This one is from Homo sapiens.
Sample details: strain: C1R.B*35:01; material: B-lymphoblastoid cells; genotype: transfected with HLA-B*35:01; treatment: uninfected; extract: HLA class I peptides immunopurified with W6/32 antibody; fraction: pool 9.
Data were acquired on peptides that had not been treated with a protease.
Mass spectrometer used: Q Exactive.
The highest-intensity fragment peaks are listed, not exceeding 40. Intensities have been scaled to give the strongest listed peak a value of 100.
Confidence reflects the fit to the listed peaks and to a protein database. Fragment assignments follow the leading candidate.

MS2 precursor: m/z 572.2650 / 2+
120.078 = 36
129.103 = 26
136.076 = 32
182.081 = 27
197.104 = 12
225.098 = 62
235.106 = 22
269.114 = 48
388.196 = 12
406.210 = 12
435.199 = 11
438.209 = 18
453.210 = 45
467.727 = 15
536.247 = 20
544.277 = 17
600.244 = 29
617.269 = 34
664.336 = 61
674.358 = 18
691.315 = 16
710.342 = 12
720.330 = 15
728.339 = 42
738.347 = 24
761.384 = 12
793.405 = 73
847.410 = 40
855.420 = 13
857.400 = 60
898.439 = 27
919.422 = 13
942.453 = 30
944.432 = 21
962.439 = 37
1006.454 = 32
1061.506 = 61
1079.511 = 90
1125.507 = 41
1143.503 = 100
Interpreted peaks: y1 182.081; y2 269.114; y4 544.277; y5 691.315; y7 919.422; y8 1006.454; b2 225.098; b4 453.210; b5 600.244; b6 728.339; b7++ 438.209; b8 962.439; y7-CH4SO 855.420; y8-CH4SO 942.453; b4-H2O 435.199; b5-CH4SO 536.247; b7-H2O 857.400; b8-CH4SO 898.439; b8-H2O 944.432; a2 197.104; internal FS 235.106; imm(Y) 136.076
Best hit: HSLDM(ox)KFSY, probability 0.99
Theoretical neutral mass: 1142.5066 Da | Error: +7.7 ppm | Source protein: Hypoxia-inducible factor 1-alpha (HIF1A, Q16665) | Location: 246-254